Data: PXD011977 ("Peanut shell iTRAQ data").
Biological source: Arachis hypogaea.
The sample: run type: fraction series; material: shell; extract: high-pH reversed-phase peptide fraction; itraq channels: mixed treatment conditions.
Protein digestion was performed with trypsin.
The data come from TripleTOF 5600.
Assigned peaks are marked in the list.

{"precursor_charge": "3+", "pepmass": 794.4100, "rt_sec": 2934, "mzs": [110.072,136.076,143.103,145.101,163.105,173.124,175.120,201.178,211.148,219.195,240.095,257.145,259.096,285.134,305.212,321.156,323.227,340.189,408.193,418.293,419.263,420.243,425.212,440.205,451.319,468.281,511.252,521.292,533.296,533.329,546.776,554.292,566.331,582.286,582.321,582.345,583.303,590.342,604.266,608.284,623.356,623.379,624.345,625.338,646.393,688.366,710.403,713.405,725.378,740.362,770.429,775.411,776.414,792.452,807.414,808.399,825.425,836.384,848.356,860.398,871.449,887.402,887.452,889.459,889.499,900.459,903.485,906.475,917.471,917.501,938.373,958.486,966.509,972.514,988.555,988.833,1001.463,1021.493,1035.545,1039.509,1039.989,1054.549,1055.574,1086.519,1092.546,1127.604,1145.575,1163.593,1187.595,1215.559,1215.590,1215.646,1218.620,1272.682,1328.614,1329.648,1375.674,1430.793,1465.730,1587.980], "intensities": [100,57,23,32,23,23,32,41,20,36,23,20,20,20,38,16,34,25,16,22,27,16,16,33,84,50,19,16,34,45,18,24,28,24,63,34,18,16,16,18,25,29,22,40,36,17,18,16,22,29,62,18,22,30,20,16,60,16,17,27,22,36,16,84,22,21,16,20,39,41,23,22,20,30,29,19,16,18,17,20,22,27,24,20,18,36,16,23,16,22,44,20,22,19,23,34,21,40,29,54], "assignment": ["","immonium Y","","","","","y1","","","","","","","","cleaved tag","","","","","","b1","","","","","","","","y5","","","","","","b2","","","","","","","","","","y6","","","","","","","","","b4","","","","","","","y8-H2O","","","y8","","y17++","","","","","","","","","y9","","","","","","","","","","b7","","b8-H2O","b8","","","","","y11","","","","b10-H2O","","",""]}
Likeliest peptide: (itraq8)-NYPLNDAAETVNEIGSTIR (confidence 99%)
Modifications: an iTRAQ 8-plex tag on the N-terminus
Chemical formula: C95[13C]7H165N28[15N]O36
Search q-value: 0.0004
Neutral mass: 2380.208 Da